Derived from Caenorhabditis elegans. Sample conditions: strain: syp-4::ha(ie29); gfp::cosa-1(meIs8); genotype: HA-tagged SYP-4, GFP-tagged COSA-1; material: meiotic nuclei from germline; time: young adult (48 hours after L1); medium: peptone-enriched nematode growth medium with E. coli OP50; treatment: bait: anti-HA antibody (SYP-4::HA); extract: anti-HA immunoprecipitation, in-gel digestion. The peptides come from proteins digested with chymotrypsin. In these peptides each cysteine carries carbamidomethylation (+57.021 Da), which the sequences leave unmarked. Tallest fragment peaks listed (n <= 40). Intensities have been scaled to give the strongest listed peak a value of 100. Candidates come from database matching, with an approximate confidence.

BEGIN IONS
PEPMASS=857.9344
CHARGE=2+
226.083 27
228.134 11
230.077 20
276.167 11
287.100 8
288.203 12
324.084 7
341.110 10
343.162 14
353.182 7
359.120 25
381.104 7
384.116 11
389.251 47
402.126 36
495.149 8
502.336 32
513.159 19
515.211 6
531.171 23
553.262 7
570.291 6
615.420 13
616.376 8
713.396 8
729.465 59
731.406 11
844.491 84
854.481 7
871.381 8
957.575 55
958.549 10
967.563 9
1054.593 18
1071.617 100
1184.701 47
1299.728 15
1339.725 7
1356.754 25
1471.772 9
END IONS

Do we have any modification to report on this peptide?
Yes. Present: acetylation on the N-terminus.

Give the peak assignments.
226.08  b2-18
228.13  int. LN
230.08  int. ND
287.10  int. NDG
288.20  y2
341.11  b3-18
343.16  int. DLN
359.12  b3
389.25  y3
402.13  int. NDGD
502.34  y4
513.16  b5-18
531.17  b5
615.42  y5
729.47  y6
844.49  y7
871.38  b8
957.58  y8
1054.59  y9-17
1071.62  y9
1184.70  y10
1299.73  y11
1339.73  y12-17
1356.75  y12
1471.77  y13

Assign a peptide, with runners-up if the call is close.
[+42.0106]-SNDGDLNIDNLITRL
ID confidence: 99%
Runners-up: none close

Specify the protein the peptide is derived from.
Serine/threonine-protein phosphatase PP1-alpha (gsp-1, Q27497), residues 2 to 16.

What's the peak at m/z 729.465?
What appears at m/z 729.465 is y6, namely the last 6 residues (NLITRL), charge 1+.